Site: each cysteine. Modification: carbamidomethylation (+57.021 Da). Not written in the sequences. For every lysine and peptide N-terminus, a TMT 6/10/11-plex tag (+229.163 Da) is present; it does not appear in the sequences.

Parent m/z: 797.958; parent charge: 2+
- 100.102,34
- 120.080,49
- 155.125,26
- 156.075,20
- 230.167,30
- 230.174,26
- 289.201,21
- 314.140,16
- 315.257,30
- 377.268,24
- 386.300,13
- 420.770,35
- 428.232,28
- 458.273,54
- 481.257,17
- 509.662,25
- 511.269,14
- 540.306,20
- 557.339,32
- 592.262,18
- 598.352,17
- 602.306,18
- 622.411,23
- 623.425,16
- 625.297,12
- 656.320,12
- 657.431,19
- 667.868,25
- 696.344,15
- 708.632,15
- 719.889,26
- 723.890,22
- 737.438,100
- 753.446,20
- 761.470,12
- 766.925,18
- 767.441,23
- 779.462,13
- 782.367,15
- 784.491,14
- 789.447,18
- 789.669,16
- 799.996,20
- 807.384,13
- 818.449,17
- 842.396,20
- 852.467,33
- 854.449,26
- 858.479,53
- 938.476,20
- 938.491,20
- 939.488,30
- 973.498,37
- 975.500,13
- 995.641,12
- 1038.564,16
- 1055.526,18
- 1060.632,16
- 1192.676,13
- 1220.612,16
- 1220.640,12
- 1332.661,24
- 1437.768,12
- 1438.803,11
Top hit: LDVVSN[+0.9840]DVFK
Confidence: 99%
Molecular formula: C67[13C]8H121N13[15N]2O22 | Intensity explained: 35% | From protein: fructose-bisphosphatase (HaLaN_13288, A0A699Z2K5) | Neutral mass: 1593.901 Da
Explained peaks:
| m/z | ion |
|---|---|
| 120.08 | imm F |
| 315.26 | a1 |
| 458.27 | b2 |
| 511.27 | y7-NH3++ |
| 557.34 | b3 |
| 622.41 | y3 |
| 737.44 | y4 |
| 789.45 | precursor-NH3++ |
| 852.47 | y5 |
| 858.48 | b6 |
| 939.49 | y6 |
| 973.50 | b7 |
| 1038.56 | y7 |
| 1055.53 | b8-NH3 |

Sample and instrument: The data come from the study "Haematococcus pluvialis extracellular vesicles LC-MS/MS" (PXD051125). EVs isolated from culture medium; proteins extracted with an exosome protein kit, reduced with DTT, alkylated with iodoacetamide, trypsin digested, C18 desalted, TMT labelled, HPLC fractionated, LC-MS/MS, MaxQuant. Experimental condition: organism: Haematococcus pluvialis; material: extracellular vesicles from culture medium; treatment: high light (350 µmol/m2/s) and sodium acetate (45 mM) stress; extract: exosome protein extraction kit, tryptic peptides; method: TMT labelling, HPLC fractionation, LC-MS/MS. Protein digestion was performed with trypsin.